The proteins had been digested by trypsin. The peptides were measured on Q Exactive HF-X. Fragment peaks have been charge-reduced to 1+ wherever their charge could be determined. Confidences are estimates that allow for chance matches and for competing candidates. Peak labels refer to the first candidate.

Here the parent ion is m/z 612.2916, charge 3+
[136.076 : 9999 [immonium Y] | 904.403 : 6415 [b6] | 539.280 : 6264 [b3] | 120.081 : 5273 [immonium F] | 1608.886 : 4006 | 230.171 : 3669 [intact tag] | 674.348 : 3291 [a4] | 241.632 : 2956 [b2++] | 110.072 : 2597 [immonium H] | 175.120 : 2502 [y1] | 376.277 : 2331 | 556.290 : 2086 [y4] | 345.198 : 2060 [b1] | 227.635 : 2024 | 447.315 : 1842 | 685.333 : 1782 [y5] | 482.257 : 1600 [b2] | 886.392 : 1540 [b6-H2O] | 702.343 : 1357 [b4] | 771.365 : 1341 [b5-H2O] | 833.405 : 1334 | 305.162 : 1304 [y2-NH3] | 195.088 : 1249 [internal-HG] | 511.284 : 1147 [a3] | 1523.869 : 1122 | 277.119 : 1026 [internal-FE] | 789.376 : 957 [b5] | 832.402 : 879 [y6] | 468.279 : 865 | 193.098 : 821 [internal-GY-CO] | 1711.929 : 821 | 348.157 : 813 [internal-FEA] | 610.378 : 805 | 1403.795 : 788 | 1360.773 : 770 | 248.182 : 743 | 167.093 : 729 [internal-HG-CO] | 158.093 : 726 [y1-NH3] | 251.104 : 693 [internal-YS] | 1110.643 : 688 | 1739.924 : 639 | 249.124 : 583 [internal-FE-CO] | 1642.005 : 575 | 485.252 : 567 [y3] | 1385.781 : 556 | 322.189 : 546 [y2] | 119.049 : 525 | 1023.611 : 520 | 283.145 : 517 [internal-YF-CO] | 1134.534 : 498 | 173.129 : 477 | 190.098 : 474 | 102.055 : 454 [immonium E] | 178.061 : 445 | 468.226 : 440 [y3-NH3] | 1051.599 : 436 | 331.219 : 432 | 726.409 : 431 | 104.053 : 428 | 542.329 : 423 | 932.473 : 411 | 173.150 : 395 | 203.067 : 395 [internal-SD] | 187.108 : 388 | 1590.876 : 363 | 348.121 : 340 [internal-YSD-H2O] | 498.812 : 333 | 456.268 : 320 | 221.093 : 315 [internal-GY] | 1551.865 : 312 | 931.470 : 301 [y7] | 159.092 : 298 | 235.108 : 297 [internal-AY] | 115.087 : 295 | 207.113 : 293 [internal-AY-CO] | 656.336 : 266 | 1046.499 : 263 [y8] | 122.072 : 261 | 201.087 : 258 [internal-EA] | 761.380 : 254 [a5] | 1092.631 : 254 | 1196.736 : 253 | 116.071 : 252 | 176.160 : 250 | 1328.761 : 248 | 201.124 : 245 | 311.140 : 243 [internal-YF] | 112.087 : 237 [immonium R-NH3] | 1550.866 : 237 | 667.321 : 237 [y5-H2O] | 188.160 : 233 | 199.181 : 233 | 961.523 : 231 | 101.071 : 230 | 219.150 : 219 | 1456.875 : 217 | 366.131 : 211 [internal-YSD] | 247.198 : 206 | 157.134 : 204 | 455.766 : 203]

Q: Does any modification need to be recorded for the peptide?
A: Yes. Modification(s): a TMT 6/10/11-plex tag on the N-terminus.

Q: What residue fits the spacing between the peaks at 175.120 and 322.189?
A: Subtraction gives 147.069, which matches the residue mass of phenylalanine (F) (147.068).

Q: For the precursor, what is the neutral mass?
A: The value is 1833.853 Da, the product of (m/z − 1.00728) and 3.

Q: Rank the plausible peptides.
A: (+229.16)-DHGYSDVFEAYFR - 99%

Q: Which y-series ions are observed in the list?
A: y1, y2, y3, y4, y5, y6, y7 and y8.

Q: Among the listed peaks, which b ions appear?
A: b1, b2, b3, b4, b5 and b6.